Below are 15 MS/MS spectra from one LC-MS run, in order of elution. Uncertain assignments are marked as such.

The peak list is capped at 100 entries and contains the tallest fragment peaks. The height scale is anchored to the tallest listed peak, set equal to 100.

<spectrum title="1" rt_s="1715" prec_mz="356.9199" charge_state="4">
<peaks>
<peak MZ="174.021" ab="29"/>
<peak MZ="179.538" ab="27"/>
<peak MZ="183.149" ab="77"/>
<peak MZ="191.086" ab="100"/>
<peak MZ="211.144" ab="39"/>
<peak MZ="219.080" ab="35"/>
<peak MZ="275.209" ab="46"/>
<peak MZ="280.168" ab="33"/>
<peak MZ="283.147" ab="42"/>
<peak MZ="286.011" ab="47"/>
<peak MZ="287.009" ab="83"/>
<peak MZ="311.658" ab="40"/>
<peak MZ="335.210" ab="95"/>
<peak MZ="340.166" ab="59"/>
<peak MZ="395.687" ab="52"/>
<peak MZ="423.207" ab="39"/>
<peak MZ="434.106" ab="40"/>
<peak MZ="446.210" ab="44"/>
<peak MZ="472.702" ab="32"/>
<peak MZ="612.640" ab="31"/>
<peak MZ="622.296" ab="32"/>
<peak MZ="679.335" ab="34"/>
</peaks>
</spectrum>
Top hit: SMPLSTEGGGSHHK, probability 90%
From protein: Heterogeneous nuclear ribonucleoprotein L-like (Hnrnpll, Q921F4) | Location: 107-120 | Measured neutral mass: 1423.650 Da
Fragment ions:
  183.149 int PL-28
  191.086 a2
  211.144 int PL
  219.080 b2
  283.147 y5(2+)
  311.658 y6(2+)
  340.166 y7(2+)
  395.687 y8-18(2+)
  446.210 y9-18(2+)
  622.296 y6
  679.335 y7

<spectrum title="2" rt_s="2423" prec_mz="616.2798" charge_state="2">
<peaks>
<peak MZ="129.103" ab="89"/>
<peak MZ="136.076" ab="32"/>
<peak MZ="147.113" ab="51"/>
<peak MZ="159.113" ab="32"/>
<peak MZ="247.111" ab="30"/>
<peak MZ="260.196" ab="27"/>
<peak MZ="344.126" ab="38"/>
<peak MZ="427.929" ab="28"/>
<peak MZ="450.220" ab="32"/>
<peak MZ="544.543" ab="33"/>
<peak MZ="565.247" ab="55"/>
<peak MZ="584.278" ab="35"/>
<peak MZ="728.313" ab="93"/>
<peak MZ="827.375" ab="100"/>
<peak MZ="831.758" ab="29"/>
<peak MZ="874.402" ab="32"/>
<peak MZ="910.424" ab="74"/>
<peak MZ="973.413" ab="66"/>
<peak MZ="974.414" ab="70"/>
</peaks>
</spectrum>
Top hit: ASVM[+15.9949]VYDDTSK, probability 99%
From protein: Ena/VASP-like protein (Evl, P70429) | Location: 11-21 | Measured neutral mass: 1230.545 Da
Fragment ions:
  129.103 y1-18
  136.076 Y immonium
  147.113 y1
  247.111 int VM[+15.9949]
  450.220 y4
  565.247 y5
  584.278 parent-64(2+)
  728.313 y6
  827.375 y7
  974.414 y8

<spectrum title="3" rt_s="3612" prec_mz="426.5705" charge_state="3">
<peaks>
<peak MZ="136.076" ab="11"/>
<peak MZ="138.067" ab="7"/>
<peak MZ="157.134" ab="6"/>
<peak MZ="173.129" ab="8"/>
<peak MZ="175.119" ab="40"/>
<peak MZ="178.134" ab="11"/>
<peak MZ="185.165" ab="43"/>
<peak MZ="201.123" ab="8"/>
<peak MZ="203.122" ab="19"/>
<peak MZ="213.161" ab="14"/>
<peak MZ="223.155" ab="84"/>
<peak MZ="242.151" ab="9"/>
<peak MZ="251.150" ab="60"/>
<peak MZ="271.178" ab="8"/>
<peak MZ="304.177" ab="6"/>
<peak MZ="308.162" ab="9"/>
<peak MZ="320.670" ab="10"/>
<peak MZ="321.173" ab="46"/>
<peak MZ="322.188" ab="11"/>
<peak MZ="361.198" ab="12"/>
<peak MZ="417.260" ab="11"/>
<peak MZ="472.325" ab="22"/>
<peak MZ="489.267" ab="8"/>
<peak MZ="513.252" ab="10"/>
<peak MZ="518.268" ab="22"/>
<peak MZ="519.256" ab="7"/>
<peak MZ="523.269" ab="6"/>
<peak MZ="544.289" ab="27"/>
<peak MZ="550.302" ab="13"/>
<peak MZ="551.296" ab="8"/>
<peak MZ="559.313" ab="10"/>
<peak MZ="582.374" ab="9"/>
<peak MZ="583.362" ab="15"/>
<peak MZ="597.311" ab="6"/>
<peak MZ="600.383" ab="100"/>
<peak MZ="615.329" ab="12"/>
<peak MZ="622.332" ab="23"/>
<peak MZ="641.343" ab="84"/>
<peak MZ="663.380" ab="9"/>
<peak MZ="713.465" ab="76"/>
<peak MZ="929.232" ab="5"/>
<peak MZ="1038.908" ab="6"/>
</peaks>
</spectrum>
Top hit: ALHVELPSQQR, probability 90%
Measured neutral mass: 1276.690 Da
Fragment ions:
  157.134 a2
  175.119 y1
  304.177 b3-18
  308.162 y5(2+)
  322.188 b3
  518.268 y4
  550.302 b5
  597.311 y5-18
  615.329 y5
  663.380 b6

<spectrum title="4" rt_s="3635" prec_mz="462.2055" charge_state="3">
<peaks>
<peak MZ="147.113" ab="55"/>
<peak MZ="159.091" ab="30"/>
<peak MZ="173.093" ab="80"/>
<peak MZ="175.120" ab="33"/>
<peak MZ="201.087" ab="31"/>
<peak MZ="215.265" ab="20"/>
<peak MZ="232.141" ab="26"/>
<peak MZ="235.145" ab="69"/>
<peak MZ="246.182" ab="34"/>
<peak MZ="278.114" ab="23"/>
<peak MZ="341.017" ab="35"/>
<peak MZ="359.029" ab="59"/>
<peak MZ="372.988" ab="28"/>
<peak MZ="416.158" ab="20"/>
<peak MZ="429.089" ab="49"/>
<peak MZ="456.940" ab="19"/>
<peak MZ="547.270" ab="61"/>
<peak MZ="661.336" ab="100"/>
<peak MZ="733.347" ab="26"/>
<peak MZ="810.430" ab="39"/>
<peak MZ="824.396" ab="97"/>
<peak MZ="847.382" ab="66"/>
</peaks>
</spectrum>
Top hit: AEAEHNWWEGR, probability 99%
From protein: Proto-oncogene vav (Vav1, P27870) | Location: 630-640 | Measured neutral mass: 1383.595 Da
Fragment ions:
  159.091 W immonium
  173.093 a2
  175.120 y1
  201.087 b2
  232.141 y2
  547.270 y4
  733.347 y5
  847.382 y6

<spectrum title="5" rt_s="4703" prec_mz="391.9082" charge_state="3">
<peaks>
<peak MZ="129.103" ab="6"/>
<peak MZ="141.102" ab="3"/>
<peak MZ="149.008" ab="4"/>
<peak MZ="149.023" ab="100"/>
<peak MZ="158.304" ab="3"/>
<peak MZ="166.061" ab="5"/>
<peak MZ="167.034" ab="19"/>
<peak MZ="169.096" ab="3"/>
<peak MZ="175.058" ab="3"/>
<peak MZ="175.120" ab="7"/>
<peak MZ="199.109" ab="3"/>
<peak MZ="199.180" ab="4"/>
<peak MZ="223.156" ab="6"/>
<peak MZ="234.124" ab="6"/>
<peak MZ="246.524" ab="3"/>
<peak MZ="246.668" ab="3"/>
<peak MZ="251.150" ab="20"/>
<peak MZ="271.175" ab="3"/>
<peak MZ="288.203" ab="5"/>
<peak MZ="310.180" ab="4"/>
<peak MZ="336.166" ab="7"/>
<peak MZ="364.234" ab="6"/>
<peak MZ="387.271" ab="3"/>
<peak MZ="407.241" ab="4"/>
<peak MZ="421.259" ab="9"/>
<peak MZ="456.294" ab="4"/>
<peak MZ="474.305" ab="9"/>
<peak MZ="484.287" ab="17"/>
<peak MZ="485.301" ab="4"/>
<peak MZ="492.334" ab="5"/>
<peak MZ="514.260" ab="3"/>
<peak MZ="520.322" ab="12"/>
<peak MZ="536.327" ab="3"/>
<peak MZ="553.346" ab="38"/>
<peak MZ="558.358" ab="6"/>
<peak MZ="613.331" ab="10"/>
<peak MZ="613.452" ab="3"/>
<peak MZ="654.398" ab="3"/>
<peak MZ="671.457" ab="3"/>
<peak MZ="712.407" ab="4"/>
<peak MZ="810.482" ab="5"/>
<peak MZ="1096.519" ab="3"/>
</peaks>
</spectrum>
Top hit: KKVSPGGVFVR, probability 90%
From protein: Ankyrin repeat domain-containing protein 42 (Ankrd42, Q3V096) | Location: 504-514 | Measured neutral mass: 1172.703 Da
Fragment ions:
  129.103 b2(2+)
  175.120 y1
  421.259 y3
  520.322 y4
  654.398 b7

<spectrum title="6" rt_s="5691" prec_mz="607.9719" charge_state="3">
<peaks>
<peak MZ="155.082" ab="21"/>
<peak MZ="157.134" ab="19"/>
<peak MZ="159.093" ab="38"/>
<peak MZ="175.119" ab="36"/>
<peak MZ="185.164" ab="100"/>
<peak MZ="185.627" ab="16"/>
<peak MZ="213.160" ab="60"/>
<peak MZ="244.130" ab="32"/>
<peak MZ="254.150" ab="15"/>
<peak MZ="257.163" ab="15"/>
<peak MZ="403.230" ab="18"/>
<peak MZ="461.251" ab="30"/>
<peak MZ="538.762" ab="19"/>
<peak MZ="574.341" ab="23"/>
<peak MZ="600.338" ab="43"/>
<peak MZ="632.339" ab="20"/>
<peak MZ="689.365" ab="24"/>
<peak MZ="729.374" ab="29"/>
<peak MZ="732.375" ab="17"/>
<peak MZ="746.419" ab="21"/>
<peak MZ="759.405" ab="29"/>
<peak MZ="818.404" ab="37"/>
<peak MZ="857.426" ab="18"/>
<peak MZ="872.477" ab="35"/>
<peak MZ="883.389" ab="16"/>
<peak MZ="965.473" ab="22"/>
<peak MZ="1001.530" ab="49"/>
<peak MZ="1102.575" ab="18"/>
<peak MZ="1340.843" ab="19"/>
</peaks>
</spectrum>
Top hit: KVSEGVEQFEDIWQK, probability 99%
From protein: CCR4-NOT transcription complex subunit 3 (Cnot3, Q8K0V4) | Location: 17-31 | Measured neutral mass: 1820.894 Da
Fragment ions:
  159.093 W immonium
  257.163 y2-18
  461.251 y3
  538.762 y8-17(2+)
  574.341 y4
  600.338 b6
  689.365 y5
  729.374 b7
  818.404 y6
  857.426 b8
  965.473 y7

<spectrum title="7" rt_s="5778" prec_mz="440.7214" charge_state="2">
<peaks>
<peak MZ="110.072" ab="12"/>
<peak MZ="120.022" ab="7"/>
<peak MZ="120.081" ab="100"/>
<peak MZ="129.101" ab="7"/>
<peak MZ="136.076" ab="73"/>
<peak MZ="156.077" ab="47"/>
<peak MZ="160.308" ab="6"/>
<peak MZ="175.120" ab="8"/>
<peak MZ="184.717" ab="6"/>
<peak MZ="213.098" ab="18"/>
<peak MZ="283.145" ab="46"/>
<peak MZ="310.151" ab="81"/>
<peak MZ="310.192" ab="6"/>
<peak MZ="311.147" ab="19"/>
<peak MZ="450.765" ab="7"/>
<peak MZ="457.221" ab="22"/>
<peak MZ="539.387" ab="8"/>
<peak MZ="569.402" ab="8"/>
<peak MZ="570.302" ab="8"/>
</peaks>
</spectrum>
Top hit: FYLFPGH, probability 99%
From protein: Caspase-1 (Casp1, P29452) | Location: 396-402 | Measured neutral mass: 879.428 Da
Fragment ions:
  110.072 H immonium
  120.081 F immonium
  136.076 Y immonium
  156.077 y1
  213.098 y2
  283.145 a2
  310.151 y3
  457.221 y4
  570.302 y5

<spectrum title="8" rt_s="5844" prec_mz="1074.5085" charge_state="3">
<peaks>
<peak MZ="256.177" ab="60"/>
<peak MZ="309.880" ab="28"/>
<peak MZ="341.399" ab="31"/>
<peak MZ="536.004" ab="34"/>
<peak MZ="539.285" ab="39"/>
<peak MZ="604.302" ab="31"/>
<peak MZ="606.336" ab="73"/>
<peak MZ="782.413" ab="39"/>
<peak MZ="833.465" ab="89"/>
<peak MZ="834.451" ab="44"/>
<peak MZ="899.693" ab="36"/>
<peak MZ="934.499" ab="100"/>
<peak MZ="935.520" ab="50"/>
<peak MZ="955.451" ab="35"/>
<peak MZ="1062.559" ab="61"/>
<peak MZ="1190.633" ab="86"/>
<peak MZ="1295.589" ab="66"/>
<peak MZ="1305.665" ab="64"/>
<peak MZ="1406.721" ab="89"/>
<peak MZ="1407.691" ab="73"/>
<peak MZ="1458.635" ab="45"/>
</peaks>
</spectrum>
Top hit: RVPADQNSSGPDAYEEVTDGAQTGGLGFNLR, probability 90%
From protein: Tyrosine-protein phosphatase non-receptor type 18 (Ptpn18, Q61152) | Location: 406-436 | Measured neutral mass: 3220.504 Da
Fragment ions:
  256.177 b2
  539.285 b5
  606.336 y5
  833.465 y8
  934.499 y9
  955.451 b9
  1062.559 y10
  1190.633 y12
  1295.589 b13
  1305.665 y13
  1406.721 y14
  1458.635 b14

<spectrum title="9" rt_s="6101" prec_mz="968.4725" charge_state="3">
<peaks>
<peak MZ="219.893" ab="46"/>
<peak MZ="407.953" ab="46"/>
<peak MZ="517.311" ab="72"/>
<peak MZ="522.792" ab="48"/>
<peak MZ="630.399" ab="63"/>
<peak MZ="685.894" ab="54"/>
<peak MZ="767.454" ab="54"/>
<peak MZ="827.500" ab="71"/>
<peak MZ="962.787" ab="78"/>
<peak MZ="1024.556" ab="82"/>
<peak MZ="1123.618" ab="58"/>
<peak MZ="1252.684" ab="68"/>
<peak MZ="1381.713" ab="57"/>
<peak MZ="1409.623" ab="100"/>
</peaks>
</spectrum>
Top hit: STAYERLENTEDIEEVEQHIQTIR, probability 90%
From protein: Lysosomal cobalamin transport escort protein LMBD1 (Lmbrd1, Q8K0B2) | Location: 226-249 | Measured neutral mass: 2902.396 Da
Fragment ions:
  517.311 y4
  630.399 y5
  767.454 y6
  1024.556 y8
  1123.618 y9
  1381.713 y11
  1409.623 b12

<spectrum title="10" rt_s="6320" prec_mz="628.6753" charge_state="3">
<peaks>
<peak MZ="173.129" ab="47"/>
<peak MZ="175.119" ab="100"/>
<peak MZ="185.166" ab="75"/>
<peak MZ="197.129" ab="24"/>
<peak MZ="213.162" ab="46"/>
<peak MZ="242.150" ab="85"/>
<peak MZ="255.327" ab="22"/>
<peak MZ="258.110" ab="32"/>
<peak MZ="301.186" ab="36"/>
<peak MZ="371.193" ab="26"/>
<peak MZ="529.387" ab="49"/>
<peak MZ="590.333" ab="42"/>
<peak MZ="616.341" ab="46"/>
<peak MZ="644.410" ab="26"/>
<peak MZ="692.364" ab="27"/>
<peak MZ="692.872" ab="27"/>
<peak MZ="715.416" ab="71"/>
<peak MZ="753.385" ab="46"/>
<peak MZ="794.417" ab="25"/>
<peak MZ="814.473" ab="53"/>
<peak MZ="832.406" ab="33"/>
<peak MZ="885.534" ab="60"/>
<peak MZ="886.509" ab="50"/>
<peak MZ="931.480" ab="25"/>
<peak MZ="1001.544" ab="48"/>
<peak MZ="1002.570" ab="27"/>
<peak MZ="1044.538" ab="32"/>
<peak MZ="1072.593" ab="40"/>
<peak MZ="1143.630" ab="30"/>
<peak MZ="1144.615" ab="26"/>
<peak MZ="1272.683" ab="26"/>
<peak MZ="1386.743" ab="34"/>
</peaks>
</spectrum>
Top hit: LQELQEAADELDLKLR, probability 99%
From protein: Dystrophin (Dmd, P11531) | Location: 2929-2944 | Measured neutral mass: 1883.004 Da
Fragment ions:
  175.119 y1
  242.150 b2
  258.110 int AAD
  371.193 b3
  529.387 y4
  644.410 y5
  692.364 y12-17(2+)
  794.417 b7-18
  1072.593 y9
  1143.630 y10
  1272.683 y11

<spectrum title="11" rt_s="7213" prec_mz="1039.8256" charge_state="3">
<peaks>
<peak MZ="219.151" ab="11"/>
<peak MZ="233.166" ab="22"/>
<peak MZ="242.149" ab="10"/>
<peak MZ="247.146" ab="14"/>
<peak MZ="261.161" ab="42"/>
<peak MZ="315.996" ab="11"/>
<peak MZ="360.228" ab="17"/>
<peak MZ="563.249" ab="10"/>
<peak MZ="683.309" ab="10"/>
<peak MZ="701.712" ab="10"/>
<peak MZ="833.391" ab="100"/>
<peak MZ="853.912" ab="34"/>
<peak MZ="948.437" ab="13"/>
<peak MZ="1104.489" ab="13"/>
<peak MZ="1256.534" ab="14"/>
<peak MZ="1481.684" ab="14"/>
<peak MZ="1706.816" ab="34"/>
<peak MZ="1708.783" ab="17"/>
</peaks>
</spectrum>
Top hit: FLVFVANFDENDPKTFEGVDPQNTSMR, probability 90%
From protein: Rab GDP dissociation inhibitor alpha (Gdi1, P50396) | Location: 143-169 | Measured neutral mass: 3116.455 Da
Fragment ions:
  219.151 int VF-28
  233.166 a2
  247.146 int VF
  261.161 b2
  360.228 b3
  833.391 y7
  853.912 y15(2+)
  948.437 y8
  1104.489 y10
  1256.534 y22(2+)
  1481.684 y13
  1706.816 y15

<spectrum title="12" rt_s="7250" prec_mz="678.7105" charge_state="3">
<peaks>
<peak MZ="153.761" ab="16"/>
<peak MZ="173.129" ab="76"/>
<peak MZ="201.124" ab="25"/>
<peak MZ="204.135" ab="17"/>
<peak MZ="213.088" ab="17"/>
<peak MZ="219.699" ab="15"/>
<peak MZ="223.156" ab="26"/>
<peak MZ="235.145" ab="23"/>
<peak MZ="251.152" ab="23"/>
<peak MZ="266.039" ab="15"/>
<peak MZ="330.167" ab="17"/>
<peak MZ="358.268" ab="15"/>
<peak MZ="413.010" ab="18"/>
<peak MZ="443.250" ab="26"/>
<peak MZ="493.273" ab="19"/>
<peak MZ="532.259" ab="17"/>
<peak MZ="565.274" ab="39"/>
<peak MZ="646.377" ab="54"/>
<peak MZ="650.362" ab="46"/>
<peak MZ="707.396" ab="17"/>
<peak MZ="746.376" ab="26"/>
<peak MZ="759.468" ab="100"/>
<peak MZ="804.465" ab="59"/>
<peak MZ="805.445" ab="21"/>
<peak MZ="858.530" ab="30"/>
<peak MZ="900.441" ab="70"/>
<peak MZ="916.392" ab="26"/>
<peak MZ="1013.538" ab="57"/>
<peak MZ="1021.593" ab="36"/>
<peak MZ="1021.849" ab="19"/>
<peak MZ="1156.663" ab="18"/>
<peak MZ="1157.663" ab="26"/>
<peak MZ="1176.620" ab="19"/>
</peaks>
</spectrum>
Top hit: M[+15.9949]VEKEIPGIYVLSLEIGK, probability 90%
From protein: Palmitoyl-protein thioesterase 1 (Ppt1, O88531) | Location: 57-74 | Measured neutral mass: 2033.110 Da
Fragment ions:
  204.135 y2
  330.167 int SLE
  443.250 int LSLE
  646.377 y6
  746.376 b6
  759.468 y7
  858.530 y8
  900.441 b8
  1013.538 b9
  1021.593 y9

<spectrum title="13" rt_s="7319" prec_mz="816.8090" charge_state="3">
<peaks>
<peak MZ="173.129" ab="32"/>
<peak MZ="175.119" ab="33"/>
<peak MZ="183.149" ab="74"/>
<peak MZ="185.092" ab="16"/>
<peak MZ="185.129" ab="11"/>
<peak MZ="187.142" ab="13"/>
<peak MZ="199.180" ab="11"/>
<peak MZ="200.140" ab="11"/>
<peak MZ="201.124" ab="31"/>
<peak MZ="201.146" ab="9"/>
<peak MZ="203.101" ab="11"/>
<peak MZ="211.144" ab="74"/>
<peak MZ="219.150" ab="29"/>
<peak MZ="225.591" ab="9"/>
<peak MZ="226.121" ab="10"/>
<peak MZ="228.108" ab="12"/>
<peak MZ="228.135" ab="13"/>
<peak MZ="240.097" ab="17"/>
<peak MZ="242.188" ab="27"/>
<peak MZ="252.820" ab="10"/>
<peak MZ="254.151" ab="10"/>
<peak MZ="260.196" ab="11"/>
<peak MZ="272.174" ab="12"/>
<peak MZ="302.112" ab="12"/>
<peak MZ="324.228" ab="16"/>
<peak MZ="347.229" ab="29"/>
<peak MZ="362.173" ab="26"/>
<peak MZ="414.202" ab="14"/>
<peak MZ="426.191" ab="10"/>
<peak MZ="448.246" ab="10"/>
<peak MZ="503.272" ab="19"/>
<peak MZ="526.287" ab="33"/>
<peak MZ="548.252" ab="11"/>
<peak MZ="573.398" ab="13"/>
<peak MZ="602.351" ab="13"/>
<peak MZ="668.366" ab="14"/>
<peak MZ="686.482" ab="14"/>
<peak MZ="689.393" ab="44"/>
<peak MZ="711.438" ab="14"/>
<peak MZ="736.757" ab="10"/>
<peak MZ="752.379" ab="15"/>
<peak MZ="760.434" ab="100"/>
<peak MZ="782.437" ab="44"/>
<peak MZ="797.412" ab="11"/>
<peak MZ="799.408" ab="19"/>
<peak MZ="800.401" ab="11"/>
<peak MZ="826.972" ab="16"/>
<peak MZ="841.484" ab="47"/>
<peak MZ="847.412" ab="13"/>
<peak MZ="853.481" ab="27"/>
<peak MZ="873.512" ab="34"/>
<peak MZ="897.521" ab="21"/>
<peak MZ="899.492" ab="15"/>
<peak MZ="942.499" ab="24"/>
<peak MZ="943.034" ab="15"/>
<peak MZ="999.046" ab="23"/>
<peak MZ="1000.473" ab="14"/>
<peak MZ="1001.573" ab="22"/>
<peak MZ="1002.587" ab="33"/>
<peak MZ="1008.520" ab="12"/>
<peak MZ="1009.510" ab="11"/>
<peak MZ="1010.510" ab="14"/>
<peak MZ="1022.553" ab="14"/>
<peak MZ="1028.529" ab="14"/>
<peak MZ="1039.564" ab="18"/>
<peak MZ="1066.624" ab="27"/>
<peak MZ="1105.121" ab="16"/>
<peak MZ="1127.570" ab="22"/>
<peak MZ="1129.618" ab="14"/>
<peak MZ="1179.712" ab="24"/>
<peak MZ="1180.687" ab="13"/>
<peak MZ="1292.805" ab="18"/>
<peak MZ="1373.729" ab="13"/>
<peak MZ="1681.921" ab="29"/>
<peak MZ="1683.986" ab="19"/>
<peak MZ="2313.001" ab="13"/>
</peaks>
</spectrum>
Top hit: LKPIISDPEYLLDQHILISIK, probability 99%
From protein: Phosphatidylinositol 3,4,5-trisphosphate 5-phosphatase 1 (Inpp5d, Q9ES52) | Location: 790-810 | Measured neutral mass: 2447.405 Da
Fragment ions:
  242.188 b2
  260.196 y2
  347.229 y3
  573.398 y5
  686.482 y6
  841.484 y14(2+)
  942.499 y16(2+)
  999.046 y17(2+)
  1066.624 y9
  1179.712 y10
  1292.805 y11
  1681.921 y14

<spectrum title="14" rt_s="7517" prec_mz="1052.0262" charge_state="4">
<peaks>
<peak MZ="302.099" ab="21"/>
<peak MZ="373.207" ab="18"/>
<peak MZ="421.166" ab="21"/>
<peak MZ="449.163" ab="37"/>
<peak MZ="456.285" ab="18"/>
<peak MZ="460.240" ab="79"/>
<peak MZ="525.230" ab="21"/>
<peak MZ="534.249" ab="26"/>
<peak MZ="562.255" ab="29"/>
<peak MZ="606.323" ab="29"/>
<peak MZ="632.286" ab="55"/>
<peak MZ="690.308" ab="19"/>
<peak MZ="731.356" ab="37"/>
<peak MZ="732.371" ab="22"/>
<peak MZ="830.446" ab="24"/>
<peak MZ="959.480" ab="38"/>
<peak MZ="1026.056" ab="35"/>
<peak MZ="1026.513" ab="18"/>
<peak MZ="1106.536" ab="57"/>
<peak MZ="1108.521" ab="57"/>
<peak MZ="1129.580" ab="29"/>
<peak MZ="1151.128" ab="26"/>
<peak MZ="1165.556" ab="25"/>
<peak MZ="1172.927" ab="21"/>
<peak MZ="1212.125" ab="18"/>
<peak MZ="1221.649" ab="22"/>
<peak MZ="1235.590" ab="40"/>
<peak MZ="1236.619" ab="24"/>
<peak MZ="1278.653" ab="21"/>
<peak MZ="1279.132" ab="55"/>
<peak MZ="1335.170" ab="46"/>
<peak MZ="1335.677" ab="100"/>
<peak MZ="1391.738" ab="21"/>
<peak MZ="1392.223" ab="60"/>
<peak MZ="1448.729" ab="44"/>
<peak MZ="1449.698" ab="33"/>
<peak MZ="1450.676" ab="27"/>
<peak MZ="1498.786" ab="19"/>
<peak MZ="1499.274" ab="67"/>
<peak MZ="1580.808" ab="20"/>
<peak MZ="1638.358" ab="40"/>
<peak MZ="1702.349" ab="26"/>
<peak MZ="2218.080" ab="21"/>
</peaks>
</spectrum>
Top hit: LQADDFLQDYTLLINILHSEDLGKDVEFEVVGDSPEK, probability 90%
From protein: SUMO-activating enzyme subunit 2 (Uba2, Q9Z1F9) | Location: 515-551 | Measured neutral mass: 4204.076 Da
Fragment ions:
  302.099 int ADD
  373.207 y3
  449.163 int ADDF
  460.240 y4
  525.230 b5-18
  632.286 y6
  690.308 b6
  731.356 y7
  959.480 y9
  1106.536 y10
  1108.521 y20(2+)
  1235.590 y11
  1335.170 y24(2+)
  1335.677 y24(2+) iso1
  1391.738 y25(2+)
  1449.698 y13
  1498.786 y27(2+)

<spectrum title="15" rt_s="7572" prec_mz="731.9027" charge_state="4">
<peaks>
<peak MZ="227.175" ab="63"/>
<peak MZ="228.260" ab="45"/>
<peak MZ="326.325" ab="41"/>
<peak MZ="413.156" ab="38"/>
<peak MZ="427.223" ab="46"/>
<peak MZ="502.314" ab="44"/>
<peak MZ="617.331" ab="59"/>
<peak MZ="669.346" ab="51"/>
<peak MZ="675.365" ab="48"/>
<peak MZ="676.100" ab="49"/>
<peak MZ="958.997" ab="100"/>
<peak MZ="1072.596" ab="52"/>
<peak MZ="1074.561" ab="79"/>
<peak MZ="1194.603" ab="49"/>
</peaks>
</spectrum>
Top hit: LLPTLDELLASSSHFLLGTWLDQARK, probability 60%
Measured neutral mass: 2923.582 Da
Fragment ions:
  227.175 b2
  502.314 y4
  617.331 y5
  669.346 int PTLDEL
  958.997 y17(2+)
  1074.561 y9

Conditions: Derived from Mus musculus. Digestion was done with trypsin. The instrument was Orbitrap Exploris 480, and the fragmentation method was HCD.